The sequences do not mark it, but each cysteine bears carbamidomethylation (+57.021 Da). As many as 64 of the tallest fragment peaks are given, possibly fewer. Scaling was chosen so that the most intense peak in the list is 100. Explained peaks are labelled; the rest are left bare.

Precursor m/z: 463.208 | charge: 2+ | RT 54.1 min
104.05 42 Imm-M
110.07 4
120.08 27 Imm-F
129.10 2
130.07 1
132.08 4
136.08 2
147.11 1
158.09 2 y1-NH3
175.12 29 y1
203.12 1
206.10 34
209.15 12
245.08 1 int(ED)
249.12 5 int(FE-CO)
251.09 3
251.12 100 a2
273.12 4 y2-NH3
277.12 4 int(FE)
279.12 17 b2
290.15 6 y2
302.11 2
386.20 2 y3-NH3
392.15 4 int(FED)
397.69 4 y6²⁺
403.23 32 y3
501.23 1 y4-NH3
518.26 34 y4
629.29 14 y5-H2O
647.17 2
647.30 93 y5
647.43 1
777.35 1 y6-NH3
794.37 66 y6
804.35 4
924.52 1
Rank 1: MFEDIDR
Assignment confidence: 99%
Modifications: none
Formula: C39H60N10O14S
Matched intensity: 87%
Backbone bonds with an ion: 6 of 6
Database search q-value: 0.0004
Observed mass: 924.401 Da
Stretches of unproven order: none

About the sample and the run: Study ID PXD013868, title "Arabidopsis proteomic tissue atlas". The sample was taken from Arabidopsis thaliana. Sample conditions: strain: Columbia-0; genotype: wild type. Cleaved with trypsin. MS/MS on Q Exactive HF, fragmentation by HCD.